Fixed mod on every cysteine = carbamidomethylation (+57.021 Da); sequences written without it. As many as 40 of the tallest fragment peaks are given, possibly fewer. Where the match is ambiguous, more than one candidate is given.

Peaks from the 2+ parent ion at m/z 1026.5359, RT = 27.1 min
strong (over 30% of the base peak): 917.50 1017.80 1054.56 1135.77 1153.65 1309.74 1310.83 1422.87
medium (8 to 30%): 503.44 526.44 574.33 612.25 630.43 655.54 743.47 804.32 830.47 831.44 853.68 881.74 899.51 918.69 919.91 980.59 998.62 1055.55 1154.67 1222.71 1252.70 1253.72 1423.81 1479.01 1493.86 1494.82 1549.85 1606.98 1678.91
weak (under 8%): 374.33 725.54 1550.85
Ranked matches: {"SQMVLALGVVHSGQAAEAQR": 0.99}
Monoisotopic mass: 2051.0582 Da
Precursor mass error: -0.5 ppm
Intensity explained: 96%
Bonds covered: 13 of 19
Measured neutral mass: 2051.057 Da
Order not fixed by the main ion series: S1-M3, G13-A15, A18-R20
Fragment annotation:
mz,ion
374.33,y3
503.44,y4
574.33,y5
830.47,y8
917.50,y9
1054.56,y10
1153.65,y11
1252.70,y12
1309.74,y13
655.54,y13++
1422.87,y14
1493.86,y15
1606.98,y16
804.32,y16++
853.68,y17++
630.43,b6
743.47,b7
899.51,b9
998.62,b10
1135.77,b11
1222.71,b12
1549.85,b16
1678.91,b17
725.54,b7-H2O
980.59,b10-H2O
612.25,b6-H2O or b12++
1017.80,parent-H2O++
831.44,y8 13C
918.69,y9 13C
1055.55,y10 13C
1154.67,y11 13C
1253.72,y12 13C
1310.83,y13 13C
1423.81,y14 13C
1494.82,y15 13C
1550.85,b16 13C

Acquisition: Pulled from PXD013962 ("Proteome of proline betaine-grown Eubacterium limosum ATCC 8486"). Organism(s): Eubacterium limosum. Conditions of this sample: strain: ATCC 8486; material: cells; medium: defined medium with 50 mM proline betaine; treatment: growth substrate proline betaine. The protease here was trypsin. Instrument used: Orbitrap Fusion. Fragments were measured at unit resolution, so match them within 0.5 m/z.